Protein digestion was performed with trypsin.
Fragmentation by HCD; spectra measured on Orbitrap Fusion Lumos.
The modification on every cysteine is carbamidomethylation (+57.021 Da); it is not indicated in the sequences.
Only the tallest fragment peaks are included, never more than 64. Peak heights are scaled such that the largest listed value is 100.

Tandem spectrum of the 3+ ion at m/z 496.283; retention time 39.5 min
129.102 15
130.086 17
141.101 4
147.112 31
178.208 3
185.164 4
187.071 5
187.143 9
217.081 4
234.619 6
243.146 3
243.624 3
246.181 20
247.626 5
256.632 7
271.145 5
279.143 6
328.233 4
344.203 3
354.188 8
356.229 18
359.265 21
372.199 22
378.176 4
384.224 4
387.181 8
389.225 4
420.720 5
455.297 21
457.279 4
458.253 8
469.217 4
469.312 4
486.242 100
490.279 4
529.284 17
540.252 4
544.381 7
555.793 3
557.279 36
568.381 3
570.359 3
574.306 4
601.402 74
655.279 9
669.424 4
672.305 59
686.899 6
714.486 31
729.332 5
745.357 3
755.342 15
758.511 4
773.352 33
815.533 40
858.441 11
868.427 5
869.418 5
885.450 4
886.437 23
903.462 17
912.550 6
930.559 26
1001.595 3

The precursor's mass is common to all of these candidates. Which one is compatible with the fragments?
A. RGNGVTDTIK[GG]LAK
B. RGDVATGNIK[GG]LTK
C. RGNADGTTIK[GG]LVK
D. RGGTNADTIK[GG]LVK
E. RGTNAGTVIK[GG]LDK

Which one? D, RGGTNADTIK[GG]LVK. b and y ions that find a matching peak: 1 for A, 1 for B, 10 for C, 17 for D and 4 for E.

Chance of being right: 0.99
Labelled peaks:
147.11 y1
246.18 y2
359.27 y3
601.40 y4
714.49 y5
815.53 y6
930.56 y7
1001.60 y8
372.20 b4
486.24 b5
243.62 b5^2
557.28 b6
279.14 b6^2
672.31 b7
773.35 b8
387.18 b8^2
886.44 b9
129.10 y1-18
130.09 y1-17
912.55 y7-18
354.19 b4-18
469.22 b5-17
234.62 b5-18^2
540.25 b6-17
655.28 b7-17
755.34 b8-18
378.18 b8-18^2
868.43 b9-18
869.42 b9-17
344.20 a4
529.28 a6
745.36 a8
858.44 a9
490.28 prec-18^3
187.07 internal-AD
217.08 internal-DT
328.23 internal-IK[GG]-28
356.23 internal-IK[GG]
455.30 internal-K[GG]LV
457.28 internal-TIK[GG]
469.31 internal-IK[GG]L
568.38 internal-IK[GG]LV
570.36 internal-TIK[GG]L